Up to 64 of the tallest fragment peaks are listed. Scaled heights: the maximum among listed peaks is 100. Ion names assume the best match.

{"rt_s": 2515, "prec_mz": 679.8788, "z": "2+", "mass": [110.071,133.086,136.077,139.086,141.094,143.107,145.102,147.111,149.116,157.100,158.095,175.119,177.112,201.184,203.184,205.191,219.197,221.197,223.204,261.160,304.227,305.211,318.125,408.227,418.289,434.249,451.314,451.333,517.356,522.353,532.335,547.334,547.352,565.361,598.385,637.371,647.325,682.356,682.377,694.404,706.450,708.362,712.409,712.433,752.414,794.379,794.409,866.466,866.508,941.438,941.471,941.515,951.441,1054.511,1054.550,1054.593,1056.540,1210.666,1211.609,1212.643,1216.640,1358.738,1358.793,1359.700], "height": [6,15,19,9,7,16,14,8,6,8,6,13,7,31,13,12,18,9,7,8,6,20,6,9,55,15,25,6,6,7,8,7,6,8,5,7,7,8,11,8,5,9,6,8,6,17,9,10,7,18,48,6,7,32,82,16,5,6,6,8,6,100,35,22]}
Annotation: 418.29 -> b1 | 941.47 -> y7 | 305.21 -> intact tag | 175.12 -> y1 | 794.41 -> y6 | 565.36 -> b2 | 712.43 -> b3 | 647.33 -> y5 | 158.10 -> y1-NH3 | 318.13 -> y2-NH3 | 547.35 -> b2-H2O
Call: [iTRAQ8plex]-LFFIQAC[Carbamidomethyl]R
Probability correct: 95%
Modified residues: an iTRAQ 8-plex tag on the N-terminus and carbamidomethylation on C7 | Mass error: -3.9 ppm | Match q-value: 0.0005

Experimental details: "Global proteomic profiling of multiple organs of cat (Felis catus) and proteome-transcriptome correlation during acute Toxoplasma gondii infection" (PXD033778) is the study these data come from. In terms of species, the sample is from Felis catus. The sample: time: 7 days post-infection. Digest: trypsin. Spectra from TripleTOF 5600.